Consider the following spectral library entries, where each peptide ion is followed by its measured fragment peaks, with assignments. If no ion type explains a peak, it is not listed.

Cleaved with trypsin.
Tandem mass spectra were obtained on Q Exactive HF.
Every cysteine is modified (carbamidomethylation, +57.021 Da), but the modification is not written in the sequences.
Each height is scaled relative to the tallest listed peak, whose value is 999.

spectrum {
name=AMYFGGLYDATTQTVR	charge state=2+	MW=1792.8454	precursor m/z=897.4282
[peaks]
1) (1054.503,999) [y9]
2) (1281.646,971) [y12]
3) (776.422,577) [y7]
4) (203.084,460) [b2]
5) (891.452,458) [y8]
6) (1428.705,450) [y13]
7) (1224.616,217) [y11]
8) (705.392,173) [y6]
9) (366.146,151) [b3]
10) (175.090,127) [a2]
}
Conf.: 0.99